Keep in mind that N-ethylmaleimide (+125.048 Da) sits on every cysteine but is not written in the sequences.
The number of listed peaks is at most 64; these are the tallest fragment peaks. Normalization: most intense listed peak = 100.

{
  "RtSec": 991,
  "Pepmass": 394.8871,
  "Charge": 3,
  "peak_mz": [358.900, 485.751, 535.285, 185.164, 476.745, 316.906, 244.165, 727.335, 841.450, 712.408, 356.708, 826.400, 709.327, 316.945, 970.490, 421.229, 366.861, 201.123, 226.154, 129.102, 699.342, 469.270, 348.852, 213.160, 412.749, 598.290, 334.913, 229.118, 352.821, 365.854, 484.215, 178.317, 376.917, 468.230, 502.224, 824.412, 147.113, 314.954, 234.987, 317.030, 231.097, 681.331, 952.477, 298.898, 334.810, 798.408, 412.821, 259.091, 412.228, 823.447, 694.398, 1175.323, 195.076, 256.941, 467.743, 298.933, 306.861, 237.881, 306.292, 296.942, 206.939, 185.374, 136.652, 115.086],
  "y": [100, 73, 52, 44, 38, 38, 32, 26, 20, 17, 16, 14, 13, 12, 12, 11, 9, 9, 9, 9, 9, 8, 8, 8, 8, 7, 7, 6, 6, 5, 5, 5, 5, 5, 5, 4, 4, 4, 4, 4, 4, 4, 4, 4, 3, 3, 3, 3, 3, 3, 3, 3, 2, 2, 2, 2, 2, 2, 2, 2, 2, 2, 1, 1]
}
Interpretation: LVEESRPQPK (very strong)
Monoisotopic mass: 1181.6404 Da; Bond coverage: 6 of 9; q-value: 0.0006; Measured neutral mass: 1181.639 Da
Peak labels: y8++ (485.751), y9++ (535.285), a2+ (185.164), y8-H2O++ (476.745), y2+ (244.165), y7+ (841.450), y6+ (712.408), y6++ (356.708), y8+ (970.490), y7++ (421.229), VE-CO internal (201.123), y2-H2O+ (226.154), y1-H2O+ (129.102), b2+ (213.160), VE internal (229.118), EESR internal (502.224), y1+ (147.113), EE-CO internal (231.097), y8-H2O+ (952.477), EE internal (259.091), y7-H2O++ (412.228), y7-H2O+ (823.447), y6-H2O+ (694.398)

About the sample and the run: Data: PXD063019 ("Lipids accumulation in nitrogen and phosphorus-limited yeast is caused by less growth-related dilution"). Organisms in this study: Yarrowia lipolytica and Rhodotorula toruloides. Recorded for this sample: strain: IFO0880; material: cells; method: label-free data-dependent acquisition, Orbitrap Fusion Lumos. The proteins were cleaved with trypsin. Fragmentation: HCD.